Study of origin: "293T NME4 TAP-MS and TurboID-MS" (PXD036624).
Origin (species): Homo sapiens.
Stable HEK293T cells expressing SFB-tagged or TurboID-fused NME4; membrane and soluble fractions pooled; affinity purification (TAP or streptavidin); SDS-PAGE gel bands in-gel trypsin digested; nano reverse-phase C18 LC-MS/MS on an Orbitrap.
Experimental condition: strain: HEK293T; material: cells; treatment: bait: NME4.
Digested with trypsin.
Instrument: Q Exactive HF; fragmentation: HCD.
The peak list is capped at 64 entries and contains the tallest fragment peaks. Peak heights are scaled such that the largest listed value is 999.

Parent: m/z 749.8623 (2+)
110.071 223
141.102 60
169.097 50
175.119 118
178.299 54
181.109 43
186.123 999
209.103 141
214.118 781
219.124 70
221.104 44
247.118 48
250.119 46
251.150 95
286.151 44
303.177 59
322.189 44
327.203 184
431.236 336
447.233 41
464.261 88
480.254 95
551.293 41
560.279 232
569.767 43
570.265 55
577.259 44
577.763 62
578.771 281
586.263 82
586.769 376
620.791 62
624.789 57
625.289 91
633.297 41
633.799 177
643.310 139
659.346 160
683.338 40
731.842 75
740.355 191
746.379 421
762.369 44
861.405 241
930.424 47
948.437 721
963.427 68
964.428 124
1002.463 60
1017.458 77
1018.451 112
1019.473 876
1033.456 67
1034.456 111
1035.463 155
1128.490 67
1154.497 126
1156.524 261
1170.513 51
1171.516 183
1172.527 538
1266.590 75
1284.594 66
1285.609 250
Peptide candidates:
#1 NVIH(ox)ASDSVEGAQR [tentative]
Measured neutral mass: 1497.710 Da
Assignments:
110.071: immonium H
175.119: y1
186.123: a2
214.118: b2
286.151: y2-NH3
303.177: y2
327.203: b3
431.236: y4
480.254: b4
551.293: b5
560.279: y5
577.763: y11-H2O++
586.769: y11++
643.310: y12++
659.346: y6
746.379: y7
861.405: y8
930.424: y9-H2O
948.437: y9
1019.473: y10
1172.527: y11
1285.609: y12